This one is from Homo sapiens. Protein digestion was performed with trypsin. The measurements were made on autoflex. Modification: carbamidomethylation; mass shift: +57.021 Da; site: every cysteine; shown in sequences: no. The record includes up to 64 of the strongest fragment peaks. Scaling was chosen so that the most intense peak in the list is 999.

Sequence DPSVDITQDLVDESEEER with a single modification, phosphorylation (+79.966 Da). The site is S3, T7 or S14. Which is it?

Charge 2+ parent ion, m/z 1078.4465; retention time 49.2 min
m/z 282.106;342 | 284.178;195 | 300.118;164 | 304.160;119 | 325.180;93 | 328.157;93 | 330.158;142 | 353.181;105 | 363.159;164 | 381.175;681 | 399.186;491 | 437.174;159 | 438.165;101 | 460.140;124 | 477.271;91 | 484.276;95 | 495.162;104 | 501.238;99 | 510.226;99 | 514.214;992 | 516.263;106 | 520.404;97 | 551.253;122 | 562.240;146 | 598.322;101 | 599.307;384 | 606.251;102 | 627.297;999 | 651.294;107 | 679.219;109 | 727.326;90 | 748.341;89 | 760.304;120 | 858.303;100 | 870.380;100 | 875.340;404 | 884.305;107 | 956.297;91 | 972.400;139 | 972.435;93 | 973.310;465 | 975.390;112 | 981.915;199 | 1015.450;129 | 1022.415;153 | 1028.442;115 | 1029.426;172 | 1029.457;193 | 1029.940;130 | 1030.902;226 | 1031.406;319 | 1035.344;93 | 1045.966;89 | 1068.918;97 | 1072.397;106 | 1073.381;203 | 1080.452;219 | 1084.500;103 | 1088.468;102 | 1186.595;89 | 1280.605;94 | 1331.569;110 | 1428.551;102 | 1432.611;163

Site = S14; peptide = DPSVDITQDLVDES[Phospho]EEER. With the modification on S14 there is a fit to y7 at 973.310, b10 at 1084.500 and y11 at 1428.551; with it on T7 there is not. Looking at b4 at 399.186, b5 at 514.214 and b6 at 627.297, the match is with S14, not with S3.

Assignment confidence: confident
What each peak is: 282.106 [b3-H2O]; 300.118 [b3]; 304.160 [y2]; 381.175 [b4-H2O]; 399.186 [b4]; 514.214 [b5]; 562.240 [y4]; 627.297 [b6]; 760.304 [y6-H3PO4]; 875.340 [y7-H3PO4]; 956.297 [y7-NH3]; 972.400 [y16^2]; 973.310 [y7]; 1029.457 [prec-H3PO4^2]; 1084.500 [b10]; 1280.605 [b12-H2O]; 1428.551 [y11]